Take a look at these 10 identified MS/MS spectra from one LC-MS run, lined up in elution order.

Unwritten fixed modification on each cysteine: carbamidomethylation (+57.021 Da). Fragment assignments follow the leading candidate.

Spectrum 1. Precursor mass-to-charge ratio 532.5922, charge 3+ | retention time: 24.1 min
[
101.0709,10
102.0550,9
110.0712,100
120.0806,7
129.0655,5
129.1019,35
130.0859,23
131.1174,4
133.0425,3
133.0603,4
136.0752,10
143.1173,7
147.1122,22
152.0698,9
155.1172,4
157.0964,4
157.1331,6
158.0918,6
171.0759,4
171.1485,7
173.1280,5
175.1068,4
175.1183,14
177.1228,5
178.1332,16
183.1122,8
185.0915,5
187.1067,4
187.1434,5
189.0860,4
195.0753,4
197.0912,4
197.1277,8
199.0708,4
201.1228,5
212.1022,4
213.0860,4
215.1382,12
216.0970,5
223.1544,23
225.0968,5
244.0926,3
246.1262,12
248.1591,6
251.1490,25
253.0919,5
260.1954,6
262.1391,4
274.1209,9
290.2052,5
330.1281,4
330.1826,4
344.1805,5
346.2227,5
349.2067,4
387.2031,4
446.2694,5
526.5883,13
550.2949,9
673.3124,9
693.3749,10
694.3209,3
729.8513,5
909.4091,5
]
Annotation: {"147.1122": "y(1)", "248.1591": "y(2)", "349.2067": "y(3)", "175.1068": "y(3)^2", "694.3209": "y(6)", "909.4091": "y(8)", "673.3124": "y(12)^2", "729.8513": "y(13)^2", "251.1490": "b(2)", "550.2949": "b(5)", "344.1805": "b(6)^2", "129.1019": "y(1)-18", "130.0859": "y(1)-17", "346.2227": "b(3)-18", "223.1544": "a(2)", "526.5883": "parent-18^3", "216.0970": "int SQ", "225.0968": "int HS", "253.0919": "int DH", "101.0709": "imm(Q)", "102.0550": "imm(E)", "110.0712": "imm(H)"}
Candidate sequences:
  HLLADHSQSEETTK	99%

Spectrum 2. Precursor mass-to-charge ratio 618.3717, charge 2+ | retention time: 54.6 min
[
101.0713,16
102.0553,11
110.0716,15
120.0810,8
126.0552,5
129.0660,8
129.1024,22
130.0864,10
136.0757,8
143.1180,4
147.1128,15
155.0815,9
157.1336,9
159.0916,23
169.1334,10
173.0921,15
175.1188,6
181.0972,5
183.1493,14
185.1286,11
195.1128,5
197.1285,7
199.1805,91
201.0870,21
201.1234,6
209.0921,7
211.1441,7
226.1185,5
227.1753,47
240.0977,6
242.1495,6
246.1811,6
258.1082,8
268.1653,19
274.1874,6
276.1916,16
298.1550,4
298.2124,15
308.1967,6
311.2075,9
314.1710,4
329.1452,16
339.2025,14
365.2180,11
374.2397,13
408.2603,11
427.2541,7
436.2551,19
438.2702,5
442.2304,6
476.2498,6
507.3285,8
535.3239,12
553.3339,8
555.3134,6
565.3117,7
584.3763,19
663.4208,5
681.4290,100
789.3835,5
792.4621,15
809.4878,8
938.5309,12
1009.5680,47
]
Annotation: {"147.1128": "y(1)", "246.1811": "y(2)", "374.2397": "y(4)", "584.3763": "y(6)", "681.4290": "y(7)", "809.4878": "y(8)", "938.5309": "y(9)", "1009.5680": "y(10)", "227.1753": "b(2)", "298.2124": "b(3)", "427.2541": "b(4)", "555.3134": "b(5)", "129.1024": "y(1)-18", "130.0864": "y(1)-17", "792.4621": "y(8)-17", "199.1805": "a(2)", "129.0660": "int GA", "157.1336": "int IA-28", "173.0921": "int AE-28", "183.1493": "int PL-28", "185.1286": "int IA", "195.1128": "int PP", "201.0870": "int AE", "211.1441": "int PL", "226.1185": "int QP", "240.0977": "int EQ-18", "242.1495": "int LGA", "258.1082": "int EQ", "268.1653": "int PLG", "308.1967": "int PPL", "314.1710": "int IAE", "329.1452": "int AEQ", "339.2025": "int PLGA", "365.2180": "int PPLG", "436.2551": "int QPPL", "438.2702": "int PLGAV", "442.2304": "int IAEQ", "535.3239": "int PPLGAV", "101.0713": "imm(Q)", "102.0553": "imm(E)"}
Candidate sequences:
  IIAEQPPLGAVK	99%

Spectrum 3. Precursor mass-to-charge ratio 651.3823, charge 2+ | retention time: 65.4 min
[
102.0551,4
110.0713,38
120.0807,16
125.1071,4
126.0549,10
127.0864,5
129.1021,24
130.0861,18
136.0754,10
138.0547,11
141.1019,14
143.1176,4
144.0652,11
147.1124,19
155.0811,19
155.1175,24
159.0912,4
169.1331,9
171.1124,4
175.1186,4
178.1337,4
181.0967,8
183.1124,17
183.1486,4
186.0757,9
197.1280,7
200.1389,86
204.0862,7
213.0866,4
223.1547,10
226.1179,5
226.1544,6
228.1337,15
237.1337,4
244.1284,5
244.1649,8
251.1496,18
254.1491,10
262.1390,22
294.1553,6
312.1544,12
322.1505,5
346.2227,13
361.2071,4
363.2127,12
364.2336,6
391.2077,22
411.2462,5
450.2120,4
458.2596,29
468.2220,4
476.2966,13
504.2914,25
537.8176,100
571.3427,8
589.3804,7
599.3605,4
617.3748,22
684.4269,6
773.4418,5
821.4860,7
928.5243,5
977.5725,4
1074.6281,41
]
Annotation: {"147.1124": "y(1)", "262.1390": "y(2)", "361.2071": "y(3)", "458.2596": "y(4)", "571.3427": "y(5)", "684.4269": "y(6)", "821.4860": "y(7)", "411.2462": "y(7)^2", "977.5725": "y(9)", "1074.6281": "y(10)", "537.8176": "y(10)^2", "228.1337": "b(2)", "129.1021": "y(1)-18", "130.0861": "y(1)-17", "244.1284": "y(2)-18", "200.1389": "a(2)", "127.0864": "int PG-28", "155.0811": "int PG", "169.1331": "int PV-28", "197.1280": "int PV", "223.1547": "int HL-28", "237.1337": "int VH", "251.1496": "int HL", "254.1491": "int PGV", "294.1553": "int GVH", "312.1544": "int PVD", "364.2336": "int HLL", "391.2077": "int PGVH", "504.2914": "int PGVHL", "617.3748": "int PGVHLL", "110.0713": "imm(H)"}
Candidate sequences:
  NIPGVHLLPVDK	99%

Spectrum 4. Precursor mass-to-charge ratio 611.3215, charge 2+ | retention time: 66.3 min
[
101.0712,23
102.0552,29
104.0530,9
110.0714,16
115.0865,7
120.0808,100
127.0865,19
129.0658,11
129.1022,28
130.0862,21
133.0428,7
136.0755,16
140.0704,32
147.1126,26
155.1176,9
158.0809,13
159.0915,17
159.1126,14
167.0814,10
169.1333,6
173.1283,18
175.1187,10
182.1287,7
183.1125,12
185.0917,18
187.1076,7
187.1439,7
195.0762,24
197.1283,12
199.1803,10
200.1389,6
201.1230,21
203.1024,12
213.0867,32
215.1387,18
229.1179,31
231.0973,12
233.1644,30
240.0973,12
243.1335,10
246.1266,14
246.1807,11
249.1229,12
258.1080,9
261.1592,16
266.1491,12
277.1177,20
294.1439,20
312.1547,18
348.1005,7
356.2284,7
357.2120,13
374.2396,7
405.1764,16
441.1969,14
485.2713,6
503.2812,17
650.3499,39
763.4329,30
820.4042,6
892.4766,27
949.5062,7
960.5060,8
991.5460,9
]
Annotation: {"147.1126": "y(1)", "246.1807": "y(2)", "374.2396": "y(3)", "503.2812": "y(4)", "650.3499": "y(5)", "763.4329": "y(6)", "892.4766": "y(7)", "991.5460": "y(8)", "231.0973": "b(2)", "129.1022": "y(1)-18", "130.0862": "y(1)-17", "356.2284": "y(3)-18", "357.2120": "y(3)-17", "485.2713": "y(4)-18", "213.0867": "b(2)-18", "312.1547": "b(3)-18", "441.1969": "b(4)-18", "102.0552": "a(1)", "203.1024": "a(2)", "405.1764": "int FEQ", "101.0712": "imm(Q)", "120.0808": "imm(F)"}
Candidate sequences:
  ETVELFEQVK	99%

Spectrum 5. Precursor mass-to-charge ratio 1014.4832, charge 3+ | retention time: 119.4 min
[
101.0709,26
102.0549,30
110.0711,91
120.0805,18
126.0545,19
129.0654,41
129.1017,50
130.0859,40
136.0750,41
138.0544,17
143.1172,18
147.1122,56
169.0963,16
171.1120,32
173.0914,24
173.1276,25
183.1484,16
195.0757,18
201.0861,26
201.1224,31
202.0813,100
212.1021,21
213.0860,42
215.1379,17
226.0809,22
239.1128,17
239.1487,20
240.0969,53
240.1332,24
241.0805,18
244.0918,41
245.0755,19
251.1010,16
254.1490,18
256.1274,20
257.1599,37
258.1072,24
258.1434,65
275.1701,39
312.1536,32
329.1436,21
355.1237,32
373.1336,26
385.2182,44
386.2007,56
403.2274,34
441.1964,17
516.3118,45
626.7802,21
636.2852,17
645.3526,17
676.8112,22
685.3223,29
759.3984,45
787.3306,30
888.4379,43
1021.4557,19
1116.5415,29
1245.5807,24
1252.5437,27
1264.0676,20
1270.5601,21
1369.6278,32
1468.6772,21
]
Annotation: {"147.1122": "y(1)", "275.1701": "y(2)", "403.2274": "y(3)", "516.3118": "y(4)", "645.3526": "y(5)", "759.3984": "y(6)", "888.4379": "y(7)", "1116.5415": "y(9)", "1245.5807": "y(10)", "202.0813": "b(2)", "787.3306": "b(7)", "1270.5601": "b(12)", "1369.6278": "b(13)", "685.3223": "b(13)^2", "129.1017": "y(1)-18", "130.0859": "y(1)-17", "257.1599": "y(2)-18", "258.1434": "y(2)-17", "385.2182": "y(3)-18", "386.2007": "y(3)-17", "1468.6772": "y(26)-18^2", "1252.5437": "b(12)-18", "626.7802": "b(12)-18^2", "676.8112": "b(13)-17^2", "143.1172": "int VA-28", "171.1120": "int VA", "173.0914": "int AT", "173.1276": "int TV-28", "201.0861": "int AE", "201.1224": "int TV", "213.0860": "int PD", "226.0809": "int EN-18", "240.0969": "int EQ-18", "244.0918": "int EN", "245.0755": "int ED", "258.1072": "int EQ", "312.1536": "int PDV", "329.1436": "int NVD", "355.1237": "int QED-18", "373.1336": "int QED", "101.0709": "imm(Q)", "102.0549": "imm(E)", "110.0711": "imm(H)", "136.0750": "imm(Y)"}
Candidate sequences:
  SNVDYAHPDVATVVAEQEDLENELQQK	99%

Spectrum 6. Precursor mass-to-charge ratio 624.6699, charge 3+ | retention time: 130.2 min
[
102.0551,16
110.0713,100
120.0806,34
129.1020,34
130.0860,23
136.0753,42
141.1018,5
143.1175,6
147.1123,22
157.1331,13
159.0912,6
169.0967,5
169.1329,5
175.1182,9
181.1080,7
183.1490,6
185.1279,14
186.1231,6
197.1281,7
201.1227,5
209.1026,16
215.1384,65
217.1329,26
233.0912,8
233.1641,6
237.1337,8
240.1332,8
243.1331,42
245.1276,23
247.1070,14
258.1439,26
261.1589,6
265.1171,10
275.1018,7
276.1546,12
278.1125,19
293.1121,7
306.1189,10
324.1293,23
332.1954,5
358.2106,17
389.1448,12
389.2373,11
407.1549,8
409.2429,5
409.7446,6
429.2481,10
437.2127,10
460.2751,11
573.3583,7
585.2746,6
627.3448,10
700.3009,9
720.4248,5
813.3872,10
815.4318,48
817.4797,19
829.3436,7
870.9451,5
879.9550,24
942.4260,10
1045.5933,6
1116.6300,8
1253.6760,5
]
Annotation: {"147.1123": "y(1)", "276.1546": "y(2)", "389.2373": "y(3)", "460.2751": "y(4)", "573.3583": "y(5)", "720.4248": "y(6)", "817.4797": "y(7)", "409.2429": "y(7)^2", "1045.5933": "y(9)", "1116.6300": "y(10)", "1253.6760": "y(11)", "627.3448": "y(11)^2", "815.4318": "y(14)^2", "879.9550": "y(15)^2", "243.1331": "b(2)", "942.4260": "b(8)", "129.1020": "y(1)-18", "130.0860": "y(1)-17", "258.1439": "y(2)-18", "870.9451": "y(15)-18^2", "215.1384": "a(2)", "157.1331": "int LA-28", "181.1080": "int HA-28", "185.1279": "int LA", "209.1026": "int HA", "217.1329": "int PF-28", "233.1641": "int FL-28", "237.1337": "int VH", "245.1276": "int PF", "261.1589": "int FL", "265.1171": "int EY-28", "275.1018": "int EY-18", "278.1125": "int YN", "293.1121": "int EY", "324.1293": "int HAD", "332.1954": "int FLA", "358.2106": "int LPF", "389.1448": "int EYN-18", "407.1549": "int EYN", "429.2481": "int PFLA", "437.2127": "int HADL", "102.0551": "imm(E)", "110.0713": "imm(H)", "120.0806": "imm(F)", "136.0753": "imm(Y)"}
Candidate sequences:
  IEYNVHADLPFLALEK	99%

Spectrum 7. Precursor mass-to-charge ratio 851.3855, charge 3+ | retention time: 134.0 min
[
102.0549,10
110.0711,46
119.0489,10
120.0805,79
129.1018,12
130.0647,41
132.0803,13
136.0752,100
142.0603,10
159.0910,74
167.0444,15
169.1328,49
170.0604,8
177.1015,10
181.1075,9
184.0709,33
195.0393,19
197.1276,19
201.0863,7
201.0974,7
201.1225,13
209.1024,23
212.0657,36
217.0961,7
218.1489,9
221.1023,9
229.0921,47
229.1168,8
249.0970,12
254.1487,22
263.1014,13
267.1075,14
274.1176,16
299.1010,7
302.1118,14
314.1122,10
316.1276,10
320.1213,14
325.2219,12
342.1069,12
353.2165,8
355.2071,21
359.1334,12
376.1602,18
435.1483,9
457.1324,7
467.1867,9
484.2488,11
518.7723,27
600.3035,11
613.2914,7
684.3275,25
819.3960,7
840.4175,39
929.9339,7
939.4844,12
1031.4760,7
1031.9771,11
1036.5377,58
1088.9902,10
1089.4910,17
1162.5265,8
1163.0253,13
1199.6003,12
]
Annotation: {"218.1489": "y(2)", "355.2071": "y(3)", "484.2488": "y(4)", "613.2914": "y(5)", "684.3275": "y(6)", "840.4175": "y(8)", "939.4844": "y(9)", "1036.5377": "y(10)", "518.7723": "y(10)^2", "1199.6003": "y(11)", "600.3035": "y(11)^2", "1031.4760": "y(18)^2", "1088.9902": "y(19)^2", "1162.5265": "y(20)^2", "229.0921": "b(2)", "376.1602": "b(3)", "129.1018": "y(1)-18", "201.1225": "y(2)-17", "212.0657": "b(2)-17", "359.1334": "b(3)-17", "201.0974": "a(2)", "169.1328": "int PV-28", "181.1075": "int HA-28", "197.1276": "int PV", "201.0863": "int AE", "209.1024": "int HA", "229.1168": "int DL", "249.0970": "int EH-18", "254.1487": "int PVG", "263.1014": "int FD", "267.1075": "int EH", "274.1176": "int DW-28", "302.1118": "int DW", "316.1276": "int WE", "320.1213": "int FDG", "353.2165": "int PVGV", "435.1483": "int DGFD", "467.1867": "int FDGF", "102.0549": "imm(E)", "110.0711": "imm(H)", "120.0805": "imm(F)", "136.0752": "imm(Y)", "159.0910": "imm(W)", "1031.9771": "y(18)^2 M+1", "1089.4910": "y(19)^2 M+1", "1163.0253": "y(20)^2 M+1"}
Candidate sequences:
  NNFDGFDLDWEYPVGVAEEHAK	99%

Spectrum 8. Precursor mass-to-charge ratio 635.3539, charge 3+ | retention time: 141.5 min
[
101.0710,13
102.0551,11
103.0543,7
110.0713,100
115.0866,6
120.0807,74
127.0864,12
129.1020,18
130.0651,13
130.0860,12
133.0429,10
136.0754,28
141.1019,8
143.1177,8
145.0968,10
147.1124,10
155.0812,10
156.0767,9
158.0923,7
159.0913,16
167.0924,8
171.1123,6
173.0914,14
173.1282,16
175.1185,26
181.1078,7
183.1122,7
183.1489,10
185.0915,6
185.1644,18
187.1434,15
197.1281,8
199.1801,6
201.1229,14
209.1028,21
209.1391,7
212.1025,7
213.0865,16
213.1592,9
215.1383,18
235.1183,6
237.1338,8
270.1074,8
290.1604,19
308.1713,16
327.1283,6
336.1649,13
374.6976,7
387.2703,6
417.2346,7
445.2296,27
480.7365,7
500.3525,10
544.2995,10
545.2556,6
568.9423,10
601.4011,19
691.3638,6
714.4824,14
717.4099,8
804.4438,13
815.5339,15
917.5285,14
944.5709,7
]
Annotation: {"175.1185": "y(1)", "387.2703": "y(3)", "500.3525": "y(4)", "601.4011": "y(5)", "714.4824": "y(6)", "815.5339": "y(7)", "944.5709": "y(8)", "209.1028": "b(2)", "308.1713": "b(3)", "445.2296": "b(4)", "544.2995": "b(5)", "691.3638": "b(6)", "374.6976": "b(7)^2", "480.7365": "b(9)^2", "545.2556": "b(10)^2", "158.0923": "y(1)-17", "290.1604": "b(3)-18", "181.1078": "a(2)", "417.2346": "a(4)", "127.0864": "int GP-28", "143.1177": "int AV-28", "155.0812": "int GP", "171.1123": "int AV", "185.0915": "int PD-28", "185.1644": "int IV-28", "187.1434": "int TL-28", "197.1281": "int TL-18", "209.1391": "int VH-28", "213.0865": "int PD", "213.1592": "int IV", "215.1383": "int TL", "237.1338": "int VH", "270.1074": "int GPD", "102.0551": "imm(E)", "110.0713": "imm(H)", "120.0807": "imm(F)"}
Candidate sequences:
  HAVHVFGPDETLTLIVR	99%

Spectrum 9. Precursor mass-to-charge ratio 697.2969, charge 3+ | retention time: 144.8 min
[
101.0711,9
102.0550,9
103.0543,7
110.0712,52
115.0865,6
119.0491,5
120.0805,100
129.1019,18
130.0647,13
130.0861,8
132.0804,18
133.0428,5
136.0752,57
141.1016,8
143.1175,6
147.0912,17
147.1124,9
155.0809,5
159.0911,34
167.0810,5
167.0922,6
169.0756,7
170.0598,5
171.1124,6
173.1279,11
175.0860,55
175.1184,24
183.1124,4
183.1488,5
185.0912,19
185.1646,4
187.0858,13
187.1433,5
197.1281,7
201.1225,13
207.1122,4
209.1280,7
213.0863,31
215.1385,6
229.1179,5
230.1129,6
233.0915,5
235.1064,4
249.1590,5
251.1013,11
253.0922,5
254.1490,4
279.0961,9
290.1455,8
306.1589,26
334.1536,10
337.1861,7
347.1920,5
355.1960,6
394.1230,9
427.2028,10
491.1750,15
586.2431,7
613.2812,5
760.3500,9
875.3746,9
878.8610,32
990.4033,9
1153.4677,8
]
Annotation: {"175.1184": "y(1)", "290.1455": "y(2)", "427.2028": "y(3)", "613.2812": "y(4)", "760.3500": "y(5)", "875.3746": "y(6)", "990.4033": "y(7)", "1153.4677": "y(8)", "878.8610": "y(13)^2", "586.2431": "y(13)^3", "334.1536": "b(2)", "306.1589": "a(2)", "185.0912": "int PD-28", "201.1225": "int DL-28", "213.0863": "int PD", "229.1179": "int DL", "251.1013": "int DY-28", "253.0922": "int HD", "279.0961": "int DY", "394.1230": "int DYD", "491.1750": "int PDYD", "110.0712": "imm(H)", "120.0805": "imm(F)", "136.0752": "imm(Y)", "159.0911": "imm(W)"}
Candidate sequences:
  FWPDYDLYDDFWHDR	98%

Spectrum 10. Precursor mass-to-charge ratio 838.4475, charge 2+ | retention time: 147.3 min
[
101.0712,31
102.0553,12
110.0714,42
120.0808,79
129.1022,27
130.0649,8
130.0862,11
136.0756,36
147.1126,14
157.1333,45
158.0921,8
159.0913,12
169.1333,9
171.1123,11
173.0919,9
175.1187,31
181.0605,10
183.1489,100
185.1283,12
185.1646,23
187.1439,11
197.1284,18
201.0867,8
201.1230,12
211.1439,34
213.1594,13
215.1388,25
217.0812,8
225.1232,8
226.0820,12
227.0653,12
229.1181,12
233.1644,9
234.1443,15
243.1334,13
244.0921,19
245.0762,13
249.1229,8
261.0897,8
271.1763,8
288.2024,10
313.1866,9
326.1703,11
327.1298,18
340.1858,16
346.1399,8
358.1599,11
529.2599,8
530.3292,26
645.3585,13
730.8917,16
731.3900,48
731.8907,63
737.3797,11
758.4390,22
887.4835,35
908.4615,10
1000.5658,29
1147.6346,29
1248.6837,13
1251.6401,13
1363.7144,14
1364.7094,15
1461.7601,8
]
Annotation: {"175.1187": "y(1)", "288.2024": "y(2)", "530.3292": "y(4)", "645.3585": "y(5)", "758.4390": "y(6)", "887.4835": "y(7)", "1000.5658": "y(8)", "1147.6346": "y(9)", "1248.6837": "y(10)", "1363.7144": "y(11)", "185.1283": "b(2)", "313.1866": "b(3)", "529.2599": "b(5)", "158.0921": "y(1)-17", "271.1763": "y(2)-17", "737.3797": "y(12)-18^2", "157.1333": "a(2)", "358.1599": "int ELD", "101.0712": "imm(Q)", "102.0553": "imm(E)", "120.0808": "imm(F)", "1364.7094": "y(11) M+1"}
Candidate sequences:
  AIQDTFLELDELLR	99%

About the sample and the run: This one is from Brugia malayi. Sample conditions: material: microfilariae; time: microfilariae; treatment: PNGase F deglycosylation in 18O water; extract: total tryptic peptides (no enrichment). Proteins were digested with trypsin. Mass spectrometer: Q Exactive. Fragmentation method: HCD.